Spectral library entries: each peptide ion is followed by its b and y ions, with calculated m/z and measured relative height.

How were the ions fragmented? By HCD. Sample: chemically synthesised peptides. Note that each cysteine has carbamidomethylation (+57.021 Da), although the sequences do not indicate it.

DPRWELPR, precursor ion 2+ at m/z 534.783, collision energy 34
175.119 (0.014) [y1]
213.087 (0.001) [b2]
272.172 (0.007) [y2]
369.188 (0.001) [b3]
385.256 (0.016) [y3]
428.743 (0.007) [y6++]
477.269 (1.000) [y7++]
514.298 (0.004) [y4]
700.378 (0.013) [y5]

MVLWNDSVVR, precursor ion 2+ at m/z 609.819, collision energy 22
175.119 (0.077) [y1]
231.116 (1.000) [b2]
274.187 (0.059) [y2]
344.200 (0.426) [b3]
373.256 (0.021) [y3]
438.222 (0.045) [y7++]
460.288 (0.071) [y4]
494.764 (0.927) [y8++]
530.280 (0.123) [b4]
544.298 (0.085) [y9++]
575.315 (0.124) [y5]
644.323 (0.029) [b5]
689.358 (0.567) [y6]
759.349 (0.020) [b6]
846.381 (0.004) [b7]
875.437 (0.778) [y7]
945.450 (0.012) [b8]
988.521 (0.875) [y8]
1044.518 (0.016) [b9]
1087.589 (0.053) [y9]

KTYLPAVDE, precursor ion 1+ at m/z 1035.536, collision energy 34
148.060 (0.038) [y1]
230.150 (0.078) [b2]
263.087 (0.136) [y2]
362.156 (0.135) [y3]
393.213 (0.055) [b3]
433.193 (0.043) [y4]
506.297 (0.315) [b4]
530.246 (1.000) [y5]
603.350 (0.027) [b5]
643.330 (0.125) [y6]
674.387 (0.078) [b6]
773.456 (0.134) [b7]
806.393 (0.007) [y7]
888.483 (0.049) [b8]

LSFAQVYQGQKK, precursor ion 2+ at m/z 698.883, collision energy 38
147.113 (0.417) [y1]
201.123 (0.396) [b2]
275.208 (0.361) [y2]
348.192 (0.150) [b3]
403.266 (0.065) [y3]
419.229 (0.197) [b4]
460.288 (0.725) [y4]
525.291 (0.125) [y9++]
588.346 (0.260) [y5]
598.825 (0.066) [y10++]
642.341 (0.104) [y11++]
751.410 (1.000) [y6]
850.478 (0.775) [y7]
978.537 (0.298) [y8]
1049.574 (0.452) [y9]
1196.642 (0.148) [y10]
1283.674 (0.089) [y11]

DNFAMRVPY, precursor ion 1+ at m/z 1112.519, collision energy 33
230.077 (0.205) [b2]
279.134 (0.256) [y2]
377.146 (0.436) [b3]
378.202 (0.043) [y3]
448.183 (0.509) [b4]
534.303 (0.083) [y4]
579.223 (0.118) [b5]
665.344 (0.046) [y5]
735.324 (0.760) [b6]
736.381 (0.041) [y6]
834.393 (0.258) [b7]
883.449 (0.056) [y7]
931.445 (0.038) [b8]
997.492 (1.000) [y8]

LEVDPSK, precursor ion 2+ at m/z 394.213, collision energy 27
147.113 (0.192) [y1]
234.145 (0.075) [y2]
243.134 (0.490) [b2]
331.198 (1.000) [y3]
446.225 (0.156) [y4]
457.229 (0.015) [b4]
545.293 (0.717) [y5]
674.336 (0.473) [y6]

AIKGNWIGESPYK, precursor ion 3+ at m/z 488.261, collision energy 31
147.113 (0.081) [y1]
185.128 (0.042) [b2]
310.176 (0.030) [y2]
335.687 (0.046) [b6++]
397.208 (0.008) [y7++]
407.229 (0.215) [y3]
484.288 (0.061) [b5]
494.261 (0.205) [y4]
623.304 (0.036) [y5]
639.828 (0.040) [y11++]
670.367 (0.471) [b6]
680.325 (1.000) [y6]
793.409 (0.071) [y7]

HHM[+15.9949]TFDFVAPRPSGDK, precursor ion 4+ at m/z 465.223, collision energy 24
147.113 (0.072) [y1]
211.584 (0.041) [b3++]
262.108 (0.197) [b4++]
262.140 (0.015) [y2]
275.125 (0.131) [b2]
335.642 (0.086) [b5++]
358.529 (0.033) [y10+++]
378.704 (0.301) [y7++]
393.155 (0.384) [b6++]
414.222 (0.706) [y8++]
422.160 (0.032) [b3]
463.756 (0.600) [y9++]
466.690 (0.130) [b7++]
503.246 (0.022) [y5]
516.224 (0.059) [b8++]
523.208 (0.198) [b4]
528.589 (0.029) [y14+++]
537.291 (0.535) [y10++]
574.275 (0.019) [y15+++]
594.804 (1.000) [y11++]
659.347 (0.016) [y6]
668.338 (0.199) [y12++]
670.277 (0.038) [b5]
718.862 (0.028) [y13++]
756.400 (0.192) [y7]
785.304 (0.143) [b6]
827.437 (0.140) [y8]
926.505 (0.024) [y9]
932.372 (0.093) [b7]

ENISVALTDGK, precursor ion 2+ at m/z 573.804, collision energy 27
147.113 (0.012) [y1]
204.134 (0.081) [y2]
244.093 (0.443) [b2]
319.161 (0.080) [y3]
352.203 (0.005) [y7++]
357.177 (0.094) [b3]
395.719 (0.010) [y8++]
420.209 (0.206) [y4]
444.209 (0.029) [b4]
452.261 (0.026) [y9++]
533.293 (0.308) [y5]
543.277 (0.009) [b5]
604.330 (0.819) [y6]
614.314 (0.010) [b6]
703.398 (0.373) [y7]
727.398 (0.004) [b7]
790.430 (1.000) [y8]
903.515 (0.256) [y9]
1017.557 (0.013) [y10]

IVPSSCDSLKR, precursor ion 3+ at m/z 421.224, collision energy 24
175.119 (0.027) [y1]
208.653 (0.001) [y3++]
213.160 (0.125) [b2]
252.169 (0.019) [y4++]
303.214 (0.011) [y2]
309.682 (0.001) [y5++]
389.697 (0.010) [y6++]
416.298 (0.008) [y3]
433.213 (0.071) [y7++]
476.729 (0.166) [y8++]
503.330 (0.029) [y4]
525.256 (1.000) [y9++]
574.790 (0.013) [y10++]
618.357 (0.017) [y5]
778.388 (0.015) [y6]
865.420 (0.046) [y7]
952.452 (0.047) [y8]

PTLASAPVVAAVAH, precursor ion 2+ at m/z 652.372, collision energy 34
156.077 (0.946) [y1]
199.108 (1.000) [b2]
227.114 (0.654) [y2]
312.192 (0.593) [b3]
326.182 (0.316) [y3]
382.227 (0.132) [y8++]
383.229 (0.353) [b4]
397.219 (0.288) [y4]
417.745 (0.010) [y9++]
468.257 (0.308) [y5]
470.261 (0.112) [b5]
541.298 (0.088) [b6]
567.325 (0.165) [y6]
666.393 (0.035) [y7]
737.419 (0.053) [b8]
763.446 (0.522) [y8]
834.483 (0.109) [y9]
836.488 (0.032) [b9]
907.525 (0.016) [b10]
921.515 (0.216) [y10]
978.562 (0.020) [b11]
992.552 (0.193) [y11]
1105.636 (0.120) [y12]
1206.684 (0.054) [y13]